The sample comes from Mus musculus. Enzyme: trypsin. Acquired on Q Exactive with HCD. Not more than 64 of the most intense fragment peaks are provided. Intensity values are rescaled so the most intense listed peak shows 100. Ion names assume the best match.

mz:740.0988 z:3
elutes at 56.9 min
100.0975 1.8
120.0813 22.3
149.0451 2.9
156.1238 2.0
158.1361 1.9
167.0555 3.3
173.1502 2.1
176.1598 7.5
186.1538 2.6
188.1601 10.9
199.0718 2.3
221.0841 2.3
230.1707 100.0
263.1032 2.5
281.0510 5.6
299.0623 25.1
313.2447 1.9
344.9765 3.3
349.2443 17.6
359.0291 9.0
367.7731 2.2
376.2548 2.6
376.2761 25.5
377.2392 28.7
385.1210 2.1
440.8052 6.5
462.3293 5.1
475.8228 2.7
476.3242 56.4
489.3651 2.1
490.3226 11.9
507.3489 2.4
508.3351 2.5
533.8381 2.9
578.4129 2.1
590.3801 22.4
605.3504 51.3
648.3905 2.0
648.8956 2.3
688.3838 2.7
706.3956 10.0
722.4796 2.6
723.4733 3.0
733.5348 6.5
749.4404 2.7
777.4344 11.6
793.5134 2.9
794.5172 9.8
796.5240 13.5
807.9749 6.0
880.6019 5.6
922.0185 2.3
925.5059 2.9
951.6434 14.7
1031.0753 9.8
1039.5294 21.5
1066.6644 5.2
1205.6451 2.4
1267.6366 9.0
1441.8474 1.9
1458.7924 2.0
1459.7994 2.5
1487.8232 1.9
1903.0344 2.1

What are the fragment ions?
- y1, 376.28
- y2, 733.53
- y3, 880.60
- y3++, 440.81
- y4, 951.64
- y4++, 476.32
- y5, 1066.66
- y5++, 533.84
- y6++, 590.38
- y8, 1441.85
- b1, 377.24
- b2, 490.32
- b3, 605.35
- b4, 706.40
- b5, 777.43
- b7, 1039.53
- b9, 1267.64
- b4-H2O, 688.38
- a1, 349.24
- a2, 462.33
- a5, 749.44
- int. FD, 263.10
- imm. F, 120.08
- whole tag, 230.17

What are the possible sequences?
(+229.16)-FLDTAFDLDAFK(+229.16)K(+229.16) - 0.99

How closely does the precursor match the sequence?
Compared with the calculated m/z (740.0957), the error amounts to +4.1 ppm.